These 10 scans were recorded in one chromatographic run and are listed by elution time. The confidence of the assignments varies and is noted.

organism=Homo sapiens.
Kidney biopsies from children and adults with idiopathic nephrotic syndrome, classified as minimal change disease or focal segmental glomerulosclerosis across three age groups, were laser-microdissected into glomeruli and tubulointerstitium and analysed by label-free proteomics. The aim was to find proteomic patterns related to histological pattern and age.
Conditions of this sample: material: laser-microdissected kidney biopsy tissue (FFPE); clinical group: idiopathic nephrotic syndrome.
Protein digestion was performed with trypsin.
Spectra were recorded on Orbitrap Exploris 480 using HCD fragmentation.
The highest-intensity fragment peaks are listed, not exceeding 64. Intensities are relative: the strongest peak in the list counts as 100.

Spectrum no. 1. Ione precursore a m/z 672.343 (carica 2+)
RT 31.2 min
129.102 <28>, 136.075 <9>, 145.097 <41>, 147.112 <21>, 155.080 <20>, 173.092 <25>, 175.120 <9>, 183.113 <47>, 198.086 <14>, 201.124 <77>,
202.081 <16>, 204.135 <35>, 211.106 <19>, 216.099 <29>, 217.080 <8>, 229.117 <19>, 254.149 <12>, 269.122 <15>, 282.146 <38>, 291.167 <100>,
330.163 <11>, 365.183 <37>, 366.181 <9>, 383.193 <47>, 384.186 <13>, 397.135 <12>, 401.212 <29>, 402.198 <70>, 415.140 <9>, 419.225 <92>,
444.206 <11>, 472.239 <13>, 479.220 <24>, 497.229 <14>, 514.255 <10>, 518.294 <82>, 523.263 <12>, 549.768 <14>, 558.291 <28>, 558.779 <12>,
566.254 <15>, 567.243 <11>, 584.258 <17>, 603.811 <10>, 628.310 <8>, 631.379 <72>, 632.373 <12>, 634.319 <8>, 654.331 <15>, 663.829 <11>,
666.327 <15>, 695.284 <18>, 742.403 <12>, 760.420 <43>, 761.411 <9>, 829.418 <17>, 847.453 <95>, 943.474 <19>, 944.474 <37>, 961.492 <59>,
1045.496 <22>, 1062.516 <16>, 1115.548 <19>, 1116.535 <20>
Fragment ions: 129.102 [y1-H2O], 147.112 [y1], 155.080 [AT(-h2o) internal], 198.086 [T(-h2o)N internal], 201.124 [a2], 202.081 [NS internal], 204.135 [y2], 211.106 [b2-H2O], 216.099 [QS internal], 229.117 [b2], 254.149 [VAT(-h2o) internal], 282.146 [b3-H2O], 291.167 [y3], 330.163 [SEL internal], 365.183 [b4-H2O], 383.193 [b4], 401.212 [y4-H2O], 402.198 [y4-NH3], 419.225 [y4], 444.206 [NSEL internal], 472.239 [y9-H2O 2+], 479.220 [b5-H2O], 497.229 [b5], 514.255 [y10-NH3 2+], 518.294 [y5], 549.768 [y11-NH3 2+], 558.291 [y11 2+], 566.254 [b6-H2O], 567.243 [b6-NH3], 584.258 [b6], 631.379 [y6], 663.829 [parent-NH3 2+], 742.403 [y7-H2O], 760.420 [y7], 847.453 [y8], 943.474 [y9-H2O], 944.474 [y9-NH3], 961.492 [y9], 1115.548 [y11]
Call: EVAT(-h2o)NSELVQSGK
Probability: 85%
Alternatives: none
Bonds covered: 10 of 12
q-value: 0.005

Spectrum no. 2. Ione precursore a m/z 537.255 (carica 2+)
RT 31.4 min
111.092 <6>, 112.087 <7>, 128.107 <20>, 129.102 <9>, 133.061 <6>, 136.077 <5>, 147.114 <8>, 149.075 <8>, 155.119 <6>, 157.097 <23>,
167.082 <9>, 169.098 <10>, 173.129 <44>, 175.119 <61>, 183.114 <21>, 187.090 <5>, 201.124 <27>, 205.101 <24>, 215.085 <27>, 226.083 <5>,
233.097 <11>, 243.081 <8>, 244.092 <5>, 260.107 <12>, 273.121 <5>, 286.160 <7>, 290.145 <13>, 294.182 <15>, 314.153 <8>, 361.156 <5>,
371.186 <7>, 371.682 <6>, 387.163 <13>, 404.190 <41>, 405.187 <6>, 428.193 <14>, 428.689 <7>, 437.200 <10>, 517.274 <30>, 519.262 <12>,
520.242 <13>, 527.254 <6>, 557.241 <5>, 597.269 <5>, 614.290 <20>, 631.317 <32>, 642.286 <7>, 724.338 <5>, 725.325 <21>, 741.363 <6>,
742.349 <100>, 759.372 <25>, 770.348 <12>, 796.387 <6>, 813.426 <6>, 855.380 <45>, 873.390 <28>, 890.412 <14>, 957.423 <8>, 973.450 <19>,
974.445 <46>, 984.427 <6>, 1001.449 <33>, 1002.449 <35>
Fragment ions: -
Call: unassigned

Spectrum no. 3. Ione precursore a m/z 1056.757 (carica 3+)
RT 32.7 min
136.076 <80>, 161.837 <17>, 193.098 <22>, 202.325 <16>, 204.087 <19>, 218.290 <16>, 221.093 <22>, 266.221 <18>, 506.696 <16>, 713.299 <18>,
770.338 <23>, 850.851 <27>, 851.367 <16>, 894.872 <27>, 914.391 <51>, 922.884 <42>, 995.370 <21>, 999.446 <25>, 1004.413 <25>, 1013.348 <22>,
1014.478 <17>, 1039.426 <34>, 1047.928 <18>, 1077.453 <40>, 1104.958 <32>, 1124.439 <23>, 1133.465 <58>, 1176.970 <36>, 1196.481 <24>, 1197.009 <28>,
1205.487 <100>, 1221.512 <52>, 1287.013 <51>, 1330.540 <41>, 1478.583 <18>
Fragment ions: 136.076 [Y immonium], 193.098 [a2], 221.093 [b2], 770.338 [y8], 850.851 [y20 2+], 914.391 [y10], 922.884 [y22 2+], 1004.413 [y23 2+], 1039.426 [y24-NH3 2+], 1047.928 [y24 2+], 1077.453 [y11], 1104.958 [y26 2+], 1124.439 [y27-H2O 2+], 1133.465 [y27 2+], 1176.970 [y28 2+], 1196.481 [y29-H2O 2+], 1205.487 [y29 2+], 1221.512 [y13], 1287.013 [y30 2+], 1330.540 [y31 2+]
Call: YGSGGSSYGSGGGSYGSGGGGGGHGSYGSGSSSGGYR
Probability: 90%
Alternatives: none
Bonds covered: 15 of 36
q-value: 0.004

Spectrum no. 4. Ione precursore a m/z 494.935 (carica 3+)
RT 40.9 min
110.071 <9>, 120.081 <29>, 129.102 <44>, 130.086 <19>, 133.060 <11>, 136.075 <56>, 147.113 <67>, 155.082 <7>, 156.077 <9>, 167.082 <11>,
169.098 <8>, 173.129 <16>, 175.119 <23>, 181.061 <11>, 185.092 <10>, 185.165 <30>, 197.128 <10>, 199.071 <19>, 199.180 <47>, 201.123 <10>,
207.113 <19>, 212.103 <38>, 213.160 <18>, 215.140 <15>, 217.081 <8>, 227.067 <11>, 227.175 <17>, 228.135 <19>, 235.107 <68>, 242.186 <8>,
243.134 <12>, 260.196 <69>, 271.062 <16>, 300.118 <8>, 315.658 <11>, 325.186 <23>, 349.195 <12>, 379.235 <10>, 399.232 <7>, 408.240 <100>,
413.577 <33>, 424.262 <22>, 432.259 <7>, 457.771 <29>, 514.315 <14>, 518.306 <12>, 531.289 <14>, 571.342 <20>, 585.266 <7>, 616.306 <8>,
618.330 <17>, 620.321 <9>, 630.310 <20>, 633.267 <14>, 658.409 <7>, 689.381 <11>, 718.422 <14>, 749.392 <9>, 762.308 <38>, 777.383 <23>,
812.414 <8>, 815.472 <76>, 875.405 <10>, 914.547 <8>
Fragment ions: 175.119 [y1], 217.081 [a2], 227.067 [b2-H2O], 325.186 [PNL internal], 399.232 [y7-H2O 2+], 408.240 [y7 2+], 413.577 [y11 3+], 457.771 [y8 2+], 514.315 [y9 2+], 518.306 [y4], 571.342 [y10 2+], 718.422 [y6], 815.472 [y7], 914.547 [y8]
Call: EDPNLVPSISNK(me)R
Probability: 85%
Alternatives: none
Bonds covered: 8 of 12
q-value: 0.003

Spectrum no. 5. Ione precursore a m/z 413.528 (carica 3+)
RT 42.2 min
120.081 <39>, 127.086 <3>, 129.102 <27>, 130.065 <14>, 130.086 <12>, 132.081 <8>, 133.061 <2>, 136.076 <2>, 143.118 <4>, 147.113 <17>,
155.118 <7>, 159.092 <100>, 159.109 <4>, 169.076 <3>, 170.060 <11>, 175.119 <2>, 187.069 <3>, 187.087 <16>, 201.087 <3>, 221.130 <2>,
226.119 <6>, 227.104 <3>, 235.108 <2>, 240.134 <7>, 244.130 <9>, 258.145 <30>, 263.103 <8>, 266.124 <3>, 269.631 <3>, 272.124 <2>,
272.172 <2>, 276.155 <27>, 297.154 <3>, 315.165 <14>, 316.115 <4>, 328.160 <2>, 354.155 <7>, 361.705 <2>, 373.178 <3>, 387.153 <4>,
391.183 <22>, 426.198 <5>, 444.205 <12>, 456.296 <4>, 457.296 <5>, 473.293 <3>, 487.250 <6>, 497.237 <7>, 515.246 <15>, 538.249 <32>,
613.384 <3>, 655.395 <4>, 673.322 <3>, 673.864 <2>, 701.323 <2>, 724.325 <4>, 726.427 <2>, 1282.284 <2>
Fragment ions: 120.081 [F immonium], 129.102 [y1-H2O], 130.086 [y1-NH3], 147.113 [y1], 159.092 [W immonium], 187.069 [DA internal], 187.087 [y3-H2O 2+], 201.087 [AE internal], 226.119 [b2-H2O], 227.104 [b2-NH3], 235.108 [FN(deam)-CO internal], 244.130 [b2], 258.145 [y2-H2O], 263.103 [FN(deam) internal], 269.631 [y4 2+], 272.124 [AEA internal], 276.155 [y2], 297.154 [b3-H2O], 315.165 [b3], 316.115 [DAE internal], 354.155 [y5-NH3 2+], 373.178 [y3-H2O], 387.153 [DAEA internal], 391.183 [y3], 426.198 [b4-H2O], 444.205 [b4], 487.250 [a5], 497.237 [b5-H2O], 515.246 [b5], 538.249 [y4], 701.323 [b6], 724.325 [y5]
Call: KDAEAWFN(deam)EK
Probability: 99%
Alternatives: none
Bonds covered: 8 of 9
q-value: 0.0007

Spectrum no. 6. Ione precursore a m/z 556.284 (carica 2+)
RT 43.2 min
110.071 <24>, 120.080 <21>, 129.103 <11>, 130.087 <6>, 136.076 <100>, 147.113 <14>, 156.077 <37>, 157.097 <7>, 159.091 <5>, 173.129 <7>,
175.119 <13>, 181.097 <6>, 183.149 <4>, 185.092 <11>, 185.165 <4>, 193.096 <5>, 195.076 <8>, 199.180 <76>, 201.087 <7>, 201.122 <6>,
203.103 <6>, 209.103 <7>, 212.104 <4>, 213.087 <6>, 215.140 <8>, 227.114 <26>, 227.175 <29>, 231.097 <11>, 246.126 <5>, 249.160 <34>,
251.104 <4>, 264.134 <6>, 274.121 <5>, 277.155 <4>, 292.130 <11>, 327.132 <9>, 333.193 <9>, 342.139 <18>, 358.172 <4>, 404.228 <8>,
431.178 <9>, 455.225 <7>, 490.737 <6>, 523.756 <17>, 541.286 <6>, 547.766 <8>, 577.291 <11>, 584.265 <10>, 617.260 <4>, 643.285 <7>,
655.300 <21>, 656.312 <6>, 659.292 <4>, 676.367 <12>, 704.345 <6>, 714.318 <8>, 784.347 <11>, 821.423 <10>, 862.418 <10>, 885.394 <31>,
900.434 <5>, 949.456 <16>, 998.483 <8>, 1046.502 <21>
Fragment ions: 110.071 [H immonium], 156.077 [y1], 199.180 [a2], 209.103 [y2-H2O], 227.114 [y2], 227.175 [b2], 342.139 [y3], 431.178 [TEAE internal], 455.225 [y4], 490.737 [y9-H2O 2+], 547.766 [parent-NH3 2+], 584.265 [y5], 655.300 [y6], 784.347 [y7], 885.394 [y8], 998.483 [y9]
Call: ILTEAEIDAH
Probability: 99%
Alternatives: none
Bonds covered: 9 of 9
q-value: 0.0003

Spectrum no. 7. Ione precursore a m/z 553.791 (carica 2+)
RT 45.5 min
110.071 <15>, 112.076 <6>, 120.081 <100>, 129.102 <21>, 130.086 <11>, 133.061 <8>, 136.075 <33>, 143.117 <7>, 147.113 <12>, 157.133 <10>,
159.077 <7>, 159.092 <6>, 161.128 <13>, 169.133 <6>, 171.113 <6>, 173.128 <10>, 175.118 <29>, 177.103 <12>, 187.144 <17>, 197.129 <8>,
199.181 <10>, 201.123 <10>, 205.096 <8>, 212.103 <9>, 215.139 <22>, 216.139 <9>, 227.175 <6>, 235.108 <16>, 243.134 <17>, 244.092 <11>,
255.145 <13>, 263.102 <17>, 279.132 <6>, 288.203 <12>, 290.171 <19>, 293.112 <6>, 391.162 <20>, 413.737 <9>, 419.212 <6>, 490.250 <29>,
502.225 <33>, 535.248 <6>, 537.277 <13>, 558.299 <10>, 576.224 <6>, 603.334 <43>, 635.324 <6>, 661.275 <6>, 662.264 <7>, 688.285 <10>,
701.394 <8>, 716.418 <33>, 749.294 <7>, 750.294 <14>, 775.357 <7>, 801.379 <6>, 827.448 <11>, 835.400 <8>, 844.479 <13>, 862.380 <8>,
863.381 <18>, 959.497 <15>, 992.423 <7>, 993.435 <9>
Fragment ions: 120.081 [F immonium], 129.102 [y1-H2O], 130.086 [y1-NH3], 147.113 [y1], 235.108 [a2], 263.102 [b2], 290.171 [y2], 391.162 [b3], 413.737 [y7-H2O 2+], 419.212 [y3], 490.250 [y4], 603.334 [y5], 716.418 [y6], 827.448 [y7-NH3], 844.479 [y7], 959.497 [y8]
Call: FDQLLAEE(me)K
Probability: 85%
Alternatives: none
Bonds covered: 8 of 8
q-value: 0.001

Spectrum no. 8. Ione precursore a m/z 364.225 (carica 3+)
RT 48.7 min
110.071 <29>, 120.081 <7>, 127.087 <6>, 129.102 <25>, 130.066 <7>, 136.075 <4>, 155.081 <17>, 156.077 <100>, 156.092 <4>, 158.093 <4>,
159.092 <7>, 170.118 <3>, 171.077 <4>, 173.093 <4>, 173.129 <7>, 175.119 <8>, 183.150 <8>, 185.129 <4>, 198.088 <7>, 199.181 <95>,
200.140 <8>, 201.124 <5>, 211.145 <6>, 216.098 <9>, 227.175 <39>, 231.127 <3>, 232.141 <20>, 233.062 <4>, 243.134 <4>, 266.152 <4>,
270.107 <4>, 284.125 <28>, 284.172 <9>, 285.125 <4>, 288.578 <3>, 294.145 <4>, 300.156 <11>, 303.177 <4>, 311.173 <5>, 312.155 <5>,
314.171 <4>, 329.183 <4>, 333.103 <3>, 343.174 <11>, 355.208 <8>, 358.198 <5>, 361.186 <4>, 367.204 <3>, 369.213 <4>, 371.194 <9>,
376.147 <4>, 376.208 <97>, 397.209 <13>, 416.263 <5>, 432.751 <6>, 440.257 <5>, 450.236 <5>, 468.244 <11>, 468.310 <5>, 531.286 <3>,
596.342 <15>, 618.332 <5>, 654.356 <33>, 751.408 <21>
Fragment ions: 110.071 [H immonium], 127.087 [PG-CO internal], 155.081 [PG internal], 156.077 [y1], 183.150 [LP-CO internal], 185.129 [LA internal], 199.181 [a2], 200.140 [AK internal], 211.145 [LP internal], 227.175 [b2], 243.134 [EL internal], 284.125 [PGE internal], 284.172 [y2], 300.156 [GEL internal], 314.171 [ELA internal], 355.208 [y3], 367.204 [y7-H2O 2+], 371.194 [GELA internal], 376.208 [y7 2+], 397.209 [LPGE internal], 432.751 [y8 2+], 468.244 [PGELA internal], 596.342 [PGELAK internal], 654.356 [y6], 751.408 [y7]
Call: LLLPGELAKH
Probability: 99%
Alternatives: none
Bonds covered: 6 of 9
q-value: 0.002

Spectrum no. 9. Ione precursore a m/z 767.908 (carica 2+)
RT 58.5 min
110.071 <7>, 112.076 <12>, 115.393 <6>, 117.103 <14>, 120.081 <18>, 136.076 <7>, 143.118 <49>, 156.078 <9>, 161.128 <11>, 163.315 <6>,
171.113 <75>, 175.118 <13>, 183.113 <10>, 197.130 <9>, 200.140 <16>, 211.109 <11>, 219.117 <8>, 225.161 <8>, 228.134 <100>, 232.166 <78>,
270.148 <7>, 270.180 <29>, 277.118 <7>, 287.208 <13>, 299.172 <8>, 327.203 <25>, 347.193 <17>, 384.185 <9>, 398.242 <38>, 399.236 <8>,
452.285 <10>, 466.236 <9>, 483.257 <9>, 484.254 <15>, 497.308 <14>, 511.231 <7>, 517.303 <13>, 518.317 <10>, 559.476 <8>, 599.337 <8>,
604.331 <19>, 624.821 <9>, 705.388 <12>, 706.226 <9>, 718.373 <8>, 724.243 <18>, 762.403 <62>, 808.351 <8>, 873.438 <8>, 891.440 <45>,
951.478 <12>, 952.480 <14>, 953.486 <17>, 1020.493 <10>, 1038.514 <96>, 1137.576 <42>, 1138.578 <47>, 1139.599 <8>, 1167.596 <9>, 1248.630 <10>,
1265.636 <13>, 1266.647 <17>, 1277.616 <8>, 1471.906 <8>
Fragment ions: -
Call: none found

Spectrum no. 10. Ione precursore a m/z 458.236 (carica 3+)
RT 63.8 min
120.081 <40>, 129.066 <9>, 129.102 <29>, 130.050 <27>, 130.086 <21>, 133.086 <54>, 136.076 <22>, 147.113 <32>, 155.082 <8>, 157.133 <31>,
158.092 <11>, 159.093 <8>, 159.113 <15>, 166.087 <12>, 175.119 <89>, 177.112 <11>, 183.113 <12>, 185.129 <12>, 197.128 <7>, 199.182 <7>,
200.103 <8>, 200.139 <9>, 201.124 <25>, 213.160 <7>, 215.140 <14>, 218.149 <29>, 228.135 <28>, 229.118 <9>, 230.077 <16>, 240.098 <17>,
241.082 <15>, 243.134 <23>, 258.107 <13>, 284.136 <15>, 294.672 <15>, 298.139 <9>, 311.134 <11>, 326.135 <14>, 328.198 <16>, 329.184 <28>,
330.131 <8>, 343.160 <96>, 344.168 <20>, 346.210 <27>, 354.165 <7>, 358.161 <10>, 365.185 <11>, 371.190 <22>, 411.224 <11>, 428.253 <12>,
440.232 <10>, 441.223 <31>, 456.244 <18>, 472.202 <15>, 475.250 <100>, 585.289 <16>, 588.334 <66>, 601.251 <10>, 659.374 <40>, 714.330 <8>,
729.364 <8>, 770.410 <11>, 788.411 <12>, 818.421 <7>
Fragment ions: 129.102 [y1-H2O], 130.086 [y1-NH3], 147.113 [y1], 157.133 [AL-CO internal], 185.129 [AL internal], 200.103 [QA internal], 200.139 [a2], 201.124 [y2-NH3], 215.140 [LE-CO internal], 218.149 [y2], 228.135 [b2], 229.118 [DL internal], 230.077 [ND internal], 243.134 [LE internal], 258.107 [Q(deam)Q internal], 294.672 [y5 2+], 326.135 [b3-NH3], 328.198 [y3-H2O], 329.184 [y3-NH3], 330.131 [EEA internal], 343.160 [b3], 346.210 [y3], 358.161 [DLE internal], 371.190 [LQ(deam)Q internal], 428.253 [a4], 456.244 [b4], 472.202 [NDLE internal], 475.250 [y4], 585.289 [b5], 588.334 [y5], 659.374 [y6], 714.330 [b6], 770.410 [y7-H2O], 788.411 [y7]
Call: LNDLEEALQ(deam)QAK
Probability: 98%
Alternatives: none
Bonds covered: 10 of 11
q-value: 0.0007